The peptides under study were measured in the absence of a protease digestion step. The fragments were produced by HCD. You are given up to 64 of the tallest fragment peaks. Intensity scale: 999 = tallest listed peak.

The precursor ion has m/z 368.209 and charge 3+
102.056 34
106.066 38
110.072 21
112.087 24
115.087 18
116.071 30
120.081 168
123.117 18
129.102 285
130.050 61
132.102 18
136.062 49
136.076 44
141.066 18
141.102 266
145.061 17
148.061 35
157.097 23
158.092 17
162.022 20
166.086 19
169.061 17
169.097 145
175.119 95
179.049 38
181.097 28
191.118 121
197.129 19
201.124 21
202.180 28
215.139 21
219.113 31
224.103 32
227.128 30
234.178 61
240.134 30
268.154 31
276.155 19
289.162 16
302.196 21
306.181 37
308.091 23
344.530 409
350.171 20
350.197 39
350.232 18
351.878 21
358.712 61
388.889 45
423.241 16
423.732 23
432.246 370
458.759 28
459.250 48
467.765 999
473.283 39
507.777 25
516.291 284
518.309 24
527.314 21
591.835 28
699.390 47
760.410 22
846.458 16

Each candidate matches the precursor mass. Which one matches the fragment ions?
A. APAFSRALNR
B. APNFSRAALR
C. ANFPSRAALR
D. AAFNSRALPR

A, that is, APAFSRALNR.

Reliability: almost certain
Fragment assignments: 467.765 (y8^2), 344.530 (y9^3), 432.246 (y7^2), 516.291 (y9^2), 141.102 (a2), 120.081 (imm F), 169.097 (b2), 191.118 (internal AF-CO), 175.119 (y1), 358.712 (y6^2), 459.250 (y8-NH3^2), 699.390 (y6-NH3), 350.197 (y6-NH3^2), 473.283 (y4), 219.113 (internal AF), 240.134 (b3), 458.759 (y8-H2O^2), 507.777 (y9-NH3^2), 112.087 (imm R-NH3), 423.732 (y7-NH3^2), 158.092 (y1-NH3), 289.162 (y2), 423.241 (y7-H2O^2), 846.458 (y7-NH3)